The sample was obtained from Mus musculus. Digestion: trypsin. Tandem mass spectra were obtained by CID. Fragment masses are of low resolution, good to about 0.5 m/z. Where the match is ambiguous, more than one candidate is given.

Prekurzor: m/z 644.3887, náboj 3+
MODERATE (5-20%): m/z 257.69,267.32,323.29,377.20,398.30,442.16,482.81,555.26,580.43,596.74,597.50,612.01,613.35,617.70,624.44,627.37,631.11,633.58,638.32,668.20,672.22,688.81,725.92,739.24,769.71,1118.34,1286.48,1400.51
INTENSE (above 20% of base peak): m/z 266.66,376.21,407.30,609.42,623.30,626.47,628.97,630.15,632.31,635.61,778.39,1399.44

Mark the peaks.
y1 (376.21), y2 2+ (266.66), y3 2+ (323.29), y5 2+ (407.30), y6 2+ (482.81), y8 2+ (596.74), y9 2+ (632.31), y10 2+ (688.81), b2 (442.16), b3 (555.26), b4 (668.20), b5 (739.24), b8 (1118.34), b10 (1286.48), b11 (1399.44), b12 2+ (778.39), b12-NH3 2+ or b12-H2O 2+ (769.71), prec-H2O 3+ (638.32), y1 isotope (377.20), b11 isotope (1400.51)

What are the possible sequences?
#1 [TMT6plex]-LVILANNC[Trioxidation]PALRK[TMT6plex] - 90%

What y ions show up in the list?
y1, y2, y3, y5, y6, y8, y9 and y10.

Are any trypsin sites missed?
The chain stayed uncut after R12, which makes 1.

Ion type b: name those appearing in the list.
b2, b3, b4, b5, b8, b10, b11 and b12.